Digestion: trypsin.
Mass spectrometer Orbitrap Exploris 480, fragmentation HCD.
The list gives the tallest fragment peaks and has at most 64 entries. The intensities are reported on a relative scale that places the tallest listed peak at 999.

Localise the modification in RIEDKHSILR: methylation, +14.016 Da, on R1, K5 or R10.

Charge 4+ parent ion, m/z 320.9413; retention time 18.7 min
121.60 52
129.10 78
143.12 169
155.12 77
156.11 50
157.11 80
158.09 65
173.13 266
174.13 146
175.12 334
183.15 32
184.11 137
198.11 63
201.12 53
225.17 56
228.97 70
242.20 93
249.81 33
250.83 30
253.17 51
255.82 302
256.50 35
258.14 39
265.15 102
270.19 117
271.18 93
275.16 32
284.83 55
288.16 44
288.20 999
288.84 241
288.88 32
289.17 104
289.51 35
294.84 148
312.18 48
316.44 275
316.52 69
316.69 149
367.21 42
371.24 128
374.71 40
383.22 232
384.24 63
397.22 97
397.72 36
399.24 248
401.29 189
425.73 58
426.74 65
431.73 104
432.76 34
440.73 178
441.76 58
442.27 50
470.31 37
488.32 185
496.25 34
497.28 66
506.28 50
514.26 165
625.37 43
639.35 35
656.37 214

RIEDK(+14.02)HSILR, modified at K5. Placement on K5 fits y7^3 at 294.84, b3 at 399.24 and b4 at 514.26; placement on R1 does not. The assignment to K5 agrees with y1 at 175.12, y2 at 288.20 and b5 at 656.37, while the assignment to R10 does not.

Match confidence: 85%
Peak assignments:
288.20,y2
175.12,y1
316.44,parent-H2O^4
173.13,internal SI-CO
399.24,b3
656.37,b5
401.29,y3
488.32,y4
440.73,b7^2
514.26,b4
316.69,parent-NH3^4
294.84,y7^3
371.24,a3
270.19,b2
431.73,b7-H2O^2
265.15,b6^3
397.22,b6^2
271.18,y2-NH3
242.20,a2
157.11,y1-H2O
497.28,b8^2
158.09,y1-NH3
384.24,y6^2
441.76,y7^2
201.12,internal SI
253.17,b2-NH3
506.28,y8^2
625.37,y5
367.21,internal K(+14.02)HS
258.14,internal DK(+14.02)
470.31,y4-H2O
256.50,y6^3
639.35,b5-NH3
432.76,y7-H2O^2
496.25,b4-H2O